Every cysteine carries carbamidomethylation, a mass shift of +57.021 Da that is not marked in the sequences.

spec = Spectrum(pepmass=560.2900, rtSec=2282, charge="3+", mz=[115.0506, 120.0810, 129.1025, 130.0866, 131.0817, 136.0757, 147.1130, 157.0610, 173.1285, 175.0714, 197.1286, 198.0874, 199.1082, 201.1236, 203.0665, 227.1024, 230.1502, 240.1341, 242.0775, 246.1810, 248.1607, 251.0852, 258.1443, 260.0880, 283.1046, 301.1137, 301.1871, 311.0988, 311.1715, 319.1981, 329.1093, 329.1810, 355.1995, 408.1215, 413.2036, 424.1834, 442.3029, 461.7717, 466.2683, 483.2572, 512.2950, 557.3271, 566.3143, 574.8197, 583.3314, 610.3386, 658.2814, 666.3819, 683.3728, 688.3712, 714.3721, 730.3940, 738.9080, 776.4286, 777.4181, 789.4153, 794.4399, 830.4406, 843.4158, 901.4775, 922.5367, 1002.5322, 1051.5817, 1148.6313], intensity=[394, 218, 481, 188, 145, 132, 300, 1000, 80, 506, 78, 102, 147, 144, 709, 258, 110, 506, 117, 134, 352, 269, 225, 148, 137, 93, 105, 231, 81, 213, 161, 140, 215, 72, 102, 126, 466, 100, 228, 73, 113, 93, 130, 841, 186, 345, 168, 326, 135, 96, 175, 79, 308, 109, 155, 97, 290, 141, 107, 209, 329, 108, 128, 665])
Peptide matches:
* SDGSLAPEKQSLFATK, 0.90
Modified residues: none; Elemental formula: C73H119N19O26; Calculated mass: 1677.8574 Da; Mass error: -5.5 ppm; Backbone bonds with an ion: 12 of 15; Source protein: N-acetylgalactosamine kinase (GALK2, Q01415); Measured neutral mass: 1677.848 Da; Order taken from the database: S1-D2, S4-L5, S11-L12
Assigned peaks:
120.0810	immonium F
129.1025	y(1)-H2O
130.0866	y(1)-NH3
147.1130	y(1)
173.1285	internal SL-CO
175.0714	a(2)
199.1082	internal PE-CO
201.1236	internal SL
203.0665	b(2)
227.1024	internal PE
230.1502	y(2)-H2O
240.1341	internal EK-H2O
242.0775	b(3)-H2O
248.1607	y(2)
258.1443	internal EK
260.0880	b(3)
301.1871	y(3)-H2O
311.1715	internal QSL-H2O
319.1981	y(3)
329.1093	b(4)-H2O
329.1810	internal QSL
355.1995	internal PEK
461.7717	y(8)++
466.2683	y(4)
483.2572	internal PEKQ
574.8197	y(10)++
610.3386	y(11)++
666.3819	y(6)
683.3728	internal PEKQSL
730.3940	y(14)-NH3++
738.9080	y(14)++
776.4286	y(7)-H2O
777.4181	y(7)-NH3
794.4399	y(7)
922.5367	y(8)
1051.5817	y(9)
1148.6313	y(10)

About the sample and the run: The sample originates from Homo sapiens. The peptides come from proteins digested with trypsin. The experiment used HCD for fragmentation.